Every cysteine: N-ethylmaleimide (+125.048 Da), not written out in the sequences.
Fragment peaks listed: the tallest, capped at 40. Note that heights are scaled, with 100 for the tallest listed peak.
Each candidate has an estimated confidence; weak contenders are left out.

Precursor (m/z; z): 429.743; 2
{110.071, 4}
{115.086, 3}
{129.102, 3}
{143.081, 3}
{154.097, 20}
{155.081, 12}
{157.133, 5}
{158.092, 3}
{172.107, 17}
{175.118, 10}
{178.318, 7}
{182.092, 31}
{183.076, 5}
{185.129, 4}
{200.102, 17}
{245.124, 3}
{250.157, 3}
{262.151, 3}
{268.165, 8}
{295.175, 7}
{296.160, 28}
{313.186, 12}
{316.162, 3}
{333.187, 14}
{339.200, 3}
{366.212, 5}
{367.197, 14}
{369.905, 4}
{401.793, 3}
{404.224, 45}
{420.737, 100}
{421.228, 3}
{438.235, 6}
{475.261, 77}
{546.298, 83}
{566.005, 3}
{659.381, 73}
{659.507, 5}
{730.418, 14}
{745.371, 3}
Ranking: {"QALAAAASR": 0.99}
Modifications: none
Theoretical neutral mass: 857.4719 Da
Explained intensity: 88%
Bond coverage: 8 of 8
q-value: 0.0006
Observed mass: 857.471 Da
Fragment assignments:
115.086 int(AA-CO)
143.081 int(AA)
157.133 int(AL-CO)
158.092 y(1)-NH3
172.107 a(2)
175.118 y(1)
182.092 b(2)-H2O
183.076 b(2)-NH3
185.129 int(AL)
200.102 b(2)
245.124 y(2)-NH3
262.151 y(2)
295.175 b(3)-H2O
296.160 b(3)-NH3
313.186 b(3)
316.162 y(3)-NH3
333.187 y(3)
366.212 b(4)-H2O
367.197 b(4)-NH3
404.224 y(4)
420.737 prec-H2O++
421.228 prec-NH3++
438.235 b(5)-NH3
475.261 y(5)
546.298 y(6)
659.381 y(7)
730.418 y(8)

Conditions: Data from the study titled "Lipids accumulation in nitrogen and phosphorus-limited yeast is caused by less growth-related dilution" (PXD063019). The study covers Yarrowia lipolytica and Rhodotorula toruloides. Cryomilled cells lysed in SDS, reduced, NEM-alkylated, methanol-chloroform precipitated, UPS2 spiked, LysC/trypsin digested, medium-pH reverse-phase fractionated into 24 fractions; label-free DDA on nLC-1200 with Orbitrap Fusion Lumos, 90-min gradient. Proteolysis was carried out with trypsin. The spectra were recorded with HCD fragmentation.